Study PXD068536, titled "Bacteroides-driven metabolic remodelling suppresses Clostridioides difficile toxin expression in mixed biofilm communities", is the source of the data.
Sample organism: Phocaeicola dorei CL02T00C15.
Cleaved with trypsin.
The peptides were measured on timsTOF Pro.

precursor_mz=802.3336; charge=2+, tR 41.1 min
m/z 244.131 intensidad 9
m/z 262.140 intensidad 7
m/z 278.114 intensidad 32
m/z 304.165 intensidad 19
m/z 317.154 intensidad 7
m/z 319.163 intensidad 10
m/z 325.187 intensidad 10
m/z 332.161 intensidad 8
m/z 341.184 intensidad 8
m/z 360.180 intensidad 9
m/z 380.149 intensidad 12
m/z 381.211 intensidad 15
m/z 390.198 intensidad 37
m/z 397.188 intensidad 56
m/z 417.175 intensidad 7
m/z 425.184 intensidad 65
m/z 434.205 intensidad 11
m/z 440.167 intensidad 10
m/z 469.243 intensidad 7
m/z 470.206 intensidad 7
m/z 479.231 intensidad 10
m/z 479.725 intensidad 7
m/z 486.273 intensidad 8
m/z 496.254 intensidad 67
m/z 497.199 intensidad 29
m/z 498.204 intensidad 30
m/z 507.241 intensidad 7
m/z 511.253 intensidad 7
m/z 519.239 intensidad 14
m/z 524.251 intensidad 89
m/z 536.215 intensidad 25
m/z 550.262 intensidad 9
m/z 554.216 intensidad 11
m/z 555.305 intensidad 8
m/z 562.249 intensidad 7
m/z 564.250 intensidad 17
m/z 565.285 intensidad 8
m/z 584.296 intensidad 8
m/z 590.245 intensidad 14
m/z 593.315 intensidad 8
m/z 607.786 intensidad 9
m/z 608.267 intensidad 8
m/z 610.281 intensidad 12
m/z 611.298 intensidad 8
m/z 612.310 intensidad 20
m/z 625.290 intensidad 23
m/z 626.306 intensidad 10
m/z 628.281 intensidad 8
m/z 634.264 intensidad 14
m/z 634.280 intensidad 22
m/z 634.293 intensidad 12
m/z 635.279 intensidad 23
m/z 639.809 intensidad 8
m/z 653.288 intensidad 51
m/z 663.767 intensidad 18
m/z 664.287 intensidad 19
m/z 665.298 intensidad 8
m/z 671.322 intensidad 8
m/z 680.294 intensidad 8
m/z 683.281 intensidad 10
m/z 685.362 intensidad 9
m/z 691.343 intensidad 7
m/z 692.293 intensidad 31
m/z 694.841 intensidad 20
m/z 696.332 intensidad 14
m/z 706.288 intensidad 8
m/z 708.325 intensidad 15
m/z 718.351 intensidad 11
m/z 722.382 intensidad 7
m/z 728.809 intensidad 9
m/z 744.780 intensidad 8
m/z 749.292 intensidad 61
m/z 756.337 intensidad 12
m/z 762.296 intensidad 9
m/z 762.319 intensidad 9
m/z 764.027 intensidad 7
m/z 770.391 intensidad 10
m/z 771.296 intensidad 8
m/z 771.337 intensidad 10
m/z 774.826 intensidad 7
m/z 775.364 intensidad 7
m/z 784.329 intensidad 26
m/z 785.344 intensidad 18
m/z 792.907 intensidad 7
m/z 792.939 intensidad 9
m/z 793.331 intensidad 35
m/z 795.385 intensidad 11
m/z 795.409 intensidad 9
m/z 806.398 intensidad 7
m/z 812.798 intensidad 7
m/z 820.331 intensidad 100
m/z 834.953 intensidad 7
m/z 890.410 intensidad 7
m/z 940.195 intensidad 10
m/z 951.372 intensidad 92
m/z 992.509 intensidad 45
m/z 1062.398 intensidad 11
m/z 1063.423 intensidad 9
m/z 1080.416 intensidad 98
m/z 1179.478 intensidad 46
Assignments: 262.140 is y2+ | 319.163 is y3+ | 390.198 is y4+ | 519.239 is y5+ | 634.264 is y6+ | 749.292 is y7+ | 820.331 is y8+ | 951.372 is y9+ | 1080.416 is y10+ | 1179.478 is y11+ | 590.245 is y11++ | 663.767 is y12++ | 692.293 is y13++ | 278.114 is b3+ | 425.184 is b4+ | 524.251 is b5+ | 653.288 is b6+ | 784.329 is b7+ | 244.131 is y2-H2O+ | 1062.398 is y10-H2O+ | 683.281 is y13-H2O++ | 635.279 is b6-H2O+ | 397.188 is a4+ | 496.254 is a5+ | 756.337 is a7+ | 793.331 is prec-H2O++ | 304.165 is internal GFV
Interpretation: GYGFVEMADDEAGDK
Probability: 0.99
Modified residues: none
Theoretical neutral mass: 1602.6508 Da
Mass error: +1.1 ppm
Intensity explained: 56%
Backbone bonds with an ion: 12 of 14
Precursor neutral mass: 1602.653 Da